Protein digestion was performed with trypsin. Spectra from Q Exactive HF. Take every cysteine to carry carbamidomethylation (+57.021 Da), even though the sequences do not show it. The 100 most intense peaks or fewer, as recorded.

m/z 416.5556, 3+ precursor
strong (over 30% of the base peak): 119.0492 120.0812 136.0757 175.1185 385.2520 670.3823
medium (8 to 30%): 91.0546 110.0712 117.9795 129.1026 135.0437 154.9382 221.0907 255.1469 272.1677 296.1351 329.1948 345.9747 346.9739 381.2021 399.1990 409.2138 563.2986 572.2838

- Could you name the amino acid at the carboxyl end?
  Arginine, i.e. R.

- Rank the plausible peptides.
  ISHAYLFSGPR
Estimated confidence: 0.99
Other possibilities: none in contention

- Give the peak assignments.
  imm H 110.0712; imm F 120.0812; imm Y 136.0757; y1 175.1185; y2-NH3 255.1469; y2 272.1677; int(SHA) 296.1351; y3 329.1948; y4-NH3 399.1990; b4 409.2138; y5 563.2986; b5 572.2838